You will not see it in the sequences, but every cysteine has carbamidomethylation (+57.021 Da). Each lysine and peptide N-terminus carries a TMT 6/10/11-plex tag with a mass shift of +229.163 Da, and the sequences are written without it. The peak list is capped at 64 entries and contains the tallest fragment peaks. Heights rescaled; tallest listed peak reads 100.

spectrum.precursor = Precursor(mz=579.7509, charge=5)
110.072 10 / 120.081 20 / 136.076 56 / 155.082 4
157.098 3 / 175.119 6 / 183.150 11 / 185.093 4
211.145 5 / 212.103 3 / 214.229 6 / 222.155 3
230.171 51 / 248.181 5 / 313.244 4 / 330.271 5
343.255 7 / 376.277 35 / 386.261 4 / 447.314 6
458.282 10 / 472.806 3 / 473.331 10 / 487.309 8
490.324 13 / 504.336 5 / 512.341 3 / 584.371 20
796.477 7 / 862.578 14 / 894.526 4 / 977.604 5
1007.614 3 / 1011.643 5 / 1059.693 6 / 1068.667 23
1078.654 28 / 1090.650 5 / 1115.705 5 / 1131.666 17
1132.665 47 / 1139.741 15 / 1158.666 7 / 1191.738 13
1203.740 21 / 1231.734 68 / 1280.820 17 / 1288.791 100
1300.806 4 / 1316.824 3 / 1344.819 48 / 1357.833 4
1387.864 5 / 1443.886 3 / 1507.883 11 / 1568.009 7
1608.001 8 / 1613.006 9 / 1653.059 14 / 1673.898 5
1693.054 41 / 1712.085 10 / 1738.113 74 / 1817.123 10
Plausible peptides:
1) M[Oxidation]KPLMGVIYVPLTDKEK - good
2) MKPLM[Oxidation]GVIYVPLTDKEK - speculative
Too few site-determining ions to place the modification firmly.
Modified residues: oxidation on M1; Theoretical neutral mass: 2893.7196 Da; Precursor mass error: -0.5 ppm; Explained intensity: 59%; Cleavages seen: 11 of 16; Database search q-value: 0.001; Species: Homo sapiens; Precursor neutral mass: 2893.718 Da; Residues whose order the peaks leave open: M1-L4, M5-G6, K15-E16
Fragment assignments under the best match: 136.076: immonium Y, 157.098: internal GV, 183.150: internal PL-CO, 211.145: internal PL, 230.171: intact tag, 376.277: y1, 472.806: b4++, 487.309: y2-H2O, 862.578: y3, 977.604: y4, 1011.643: b5-CH4SO, 1068.667: b6-CH4SO, 1078.654: y5, 1132.665: b6, 1191.738: y6, 1203.740: a7, 1231.734: b7, 1280.820: b8-CH4SO, 1288.791: y7, 1316.824: a8, 1344.819: b8, 1387.864: y8, 1443.886: b9-CH4SO, 1507.883: b9

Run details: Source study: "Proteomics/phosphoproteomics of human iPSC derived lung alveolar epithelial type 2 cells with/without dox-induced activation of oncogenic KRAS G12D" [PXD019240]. Material from Homo sapiens was analysed. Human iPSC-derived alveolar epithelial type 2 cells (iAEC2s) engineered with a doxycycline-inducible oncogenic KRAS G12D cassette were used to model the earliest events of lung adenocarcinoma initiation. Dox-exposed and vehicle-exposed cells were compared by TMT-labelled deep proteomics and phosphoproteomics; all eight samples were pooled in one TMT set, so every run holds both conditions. Sample conditions: strain: iPSC line with NKX2-1 GFP and SFTPC tdTomato reporters; material: iPSC-derived alveolar epithelial type 2 cells; genotype: doxycycline-inducible KRAS G12D in AAVS1; extract: whole proteome; tmt mix: doxycycline vs vehicle. Proteolysis was carried out with trypsin. For these measurements the instrument was Q Exactive HF-X. Processing: isotope clusters collapsed and converted to charge 1; other peaks left as measured.